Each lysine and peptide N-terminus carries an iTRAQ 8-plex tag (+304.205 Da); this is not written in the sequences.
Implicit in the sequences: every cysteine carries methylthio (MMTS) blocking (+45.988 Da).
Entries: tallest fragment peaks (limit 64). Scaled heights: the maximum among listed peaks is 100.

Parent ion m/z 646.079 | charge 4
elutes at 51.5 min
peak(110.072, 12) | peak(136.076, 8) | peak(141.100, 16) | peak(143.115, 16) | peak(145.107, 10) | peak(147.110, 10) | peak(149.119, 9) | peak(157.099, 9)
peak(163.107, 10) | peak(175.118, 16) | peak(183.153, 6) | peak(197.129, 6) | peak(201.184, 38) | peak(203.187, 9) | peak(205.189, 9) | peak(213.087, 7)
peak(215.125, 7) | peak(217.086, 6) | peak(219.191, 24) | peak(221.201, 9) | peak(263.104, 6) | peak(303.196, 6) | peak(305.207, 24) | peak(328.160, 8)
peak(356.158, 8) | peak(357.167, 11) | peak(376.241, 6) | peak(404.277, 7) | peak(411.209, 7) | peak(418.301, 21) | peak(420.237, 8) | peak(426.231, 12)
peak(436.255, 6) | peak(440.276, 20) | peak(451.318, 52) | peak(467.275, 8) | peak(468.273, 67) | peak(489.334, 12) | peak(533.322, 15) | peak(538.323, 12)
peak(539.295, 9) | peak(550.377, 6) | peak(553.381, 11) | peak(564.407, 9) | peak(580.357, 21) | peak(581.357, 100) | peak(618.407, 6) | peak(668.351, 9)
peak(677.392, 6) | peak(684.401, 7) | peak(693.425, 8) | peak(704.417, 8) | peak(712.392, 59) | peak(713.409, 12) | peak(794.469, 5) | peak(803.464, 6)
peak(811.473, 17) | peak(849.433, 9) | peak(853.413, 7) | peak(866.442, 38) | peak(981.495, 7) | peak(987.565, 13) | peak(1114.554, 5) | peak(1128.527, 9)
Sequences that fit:
#1 YIMVPSGNMGVFDPTEIHNR	probable, 90%
Calculated mass: 2580.2772 Da
Intensity explained: 42%
Backbone bonds with an ion: 9 of 19
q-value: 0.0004
From protein: Protein cornichon homolog 4 (CNIH4, Q9P003)
Organism: Homo sapiens
Assignments: 110.072 H immonium | 136.076 Y immonium | 175.118 y1 | 197.129 internal VP | 213.087 internal DP | 440.276 a1 | 468.273 b1 | 539.295 y4 | 581.357 b2 | 668.351 y5 | 684.401 a3 | 712.392 b3 | 811.473 b4 | 849.433 y7-17 | 866.442 y7 | 1128.527 y9

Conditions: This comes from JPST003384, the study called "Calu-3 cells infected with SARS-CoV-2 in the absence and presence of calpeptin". organism=Homo sapiens. Protease for the digest: trypsin. Spectrometer: TripleTOF 5600.